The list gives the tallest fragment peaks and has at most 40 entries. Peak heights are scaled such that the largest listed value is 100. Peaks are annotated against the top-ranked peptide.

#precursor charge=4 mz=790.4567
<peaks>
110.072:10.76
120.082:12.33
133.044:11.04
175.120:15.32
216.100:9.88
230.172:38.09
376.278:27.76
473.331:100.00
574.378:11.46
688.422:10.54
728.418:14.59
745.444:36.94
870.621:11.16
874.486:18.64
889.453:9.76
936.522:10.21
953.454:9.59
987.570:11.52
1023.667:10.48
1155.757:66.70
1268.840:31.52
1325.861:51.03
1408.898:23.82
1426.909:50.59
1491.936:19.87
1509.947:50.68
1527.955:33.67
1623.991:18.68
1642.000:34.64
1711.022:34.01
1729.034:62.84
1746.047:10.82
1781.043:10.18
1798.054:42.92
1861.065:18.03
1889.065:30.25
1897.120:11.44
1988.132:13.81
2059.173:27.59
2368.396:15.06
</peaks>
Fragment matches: 376.278 = y1, 473.331 = y2, 574.378 = y3, 688.422 = y4, 745.444 = y5, 874.486 = y6, 987.570 = y7, 870.621 = b4, 1155.757 = b7, 1268.840 = b8, 1325.861 = b9, 1426.909 = b10, 1527.955 = b11, 1642.000 = b12, 1729.034 = b13, 1889.065 = b14, 1988.132 = b15, 2059.173 = b16, 728.418 = y5-NH3, 1408.898 = b10-H2O, 1509.947 = b11-H2O, 1623.991 = b12-H2O, 1711.022 = b13-H2O, 936.522 = b14-NH3++, 1861.065 = a14, 216.100 = int(TN), 133.044 = immonium C(cam), 230.172 = whole tag
Top hit: [TMT6plex]-GK[TMT6plex]IIGIDLGTTNSC[Carbamidomethyl]VAILEGNTPK[TMT6plex]
Chance of being right: 99%
Other contenders: none
Formula: C130[13C]12H243N32[15N]3O42S
Precursor error: -0.4 ppm
Explained intensity: 83%
Backbone bonds with an ion: 18 of 23
Protein match: Chaperone protein DnaK (dnaK, Q0K757)
Residues: 2-25
Species: Cupriavidus necator
Residues whose order the peaks leave open: G1-I4, G5-D7

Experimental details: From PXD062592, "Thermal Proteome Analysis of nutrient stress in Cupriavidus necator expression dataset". The material is from Cupriavidus necator H16. Sample details: strain: H16; material: cells. Digest: trypsin. The data come from Q Exactive. Charge deconvolution was applied to those fragments whose charge was readable.